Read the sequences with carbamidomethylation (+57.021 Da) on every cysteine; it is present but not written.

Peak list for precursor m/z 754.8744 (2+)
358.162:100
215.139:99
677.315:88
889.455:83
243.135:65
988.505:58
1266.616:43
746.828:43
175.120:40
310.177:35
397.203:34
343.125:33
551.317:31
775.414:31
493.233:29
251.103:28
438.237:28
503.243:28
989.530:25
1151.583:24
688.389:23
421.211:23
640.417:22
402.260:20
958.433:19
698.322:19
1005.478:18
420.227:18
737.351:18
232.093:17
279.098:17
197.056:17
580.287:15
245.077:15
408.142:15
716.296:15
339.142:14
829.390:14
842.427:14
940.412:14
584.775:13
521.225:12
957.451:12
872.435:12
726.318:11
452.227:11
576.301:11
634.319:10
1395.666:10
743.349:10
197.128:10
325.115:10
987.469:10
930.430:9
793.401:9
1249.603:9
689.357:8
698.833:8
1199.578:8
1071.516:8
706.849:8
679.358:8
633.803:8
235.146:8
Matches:
* LEDYVNSHIQYK: near certain
Modifications: none; Formula: C68H101N17O22; Monoisotopic mass: 1507.7307 Da; Precursor mass error: +2.3 ppm; Explained intensity: 61%; Cleavages seen: 10 of 11; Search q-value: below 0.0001; Order not fixed by the main ion series: Y11-K12
Ions assigned:
310.177 → y2
438.237 → y3
551.317 → y4
688.389 → y5
775.414 → y6
889.455 → y7
988.505 → y8
1151.583 → y9
576.301 → y9++
1266.616 → y10
633.803 → y10++
1395.666 → y11
698.322 → y11++
243.135 → b2
358.162 → b3
521.225 → b4
958.433 → b8
1071.516 → b9
1199.578 → b10
420.227 → y3-H2O
421.211 → y3-NH3
872.435 → y7-NH3
1249.603 → y10-NH3
940.412 → b8-H2O
215.139 → a2
493.233 → a4
930.430 → a8
245.077 → internal ED
251.103 → internal DY-CO
279.098 → internal DY
339.142 → internal NSH
408.142 → internal EDY
452.227 → internal NSHI

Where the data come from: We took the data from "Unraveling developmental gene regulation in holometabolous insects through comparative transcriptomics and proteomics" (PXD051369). Sample: Bombyx mori. Conditions of this sample: material: whole animal; time: pupa, day 3 post-pupation; stage: pupa. Digestion was done with trypsin. Mass spectrometer Orbitrap Exploris 480, fragmentation HCD.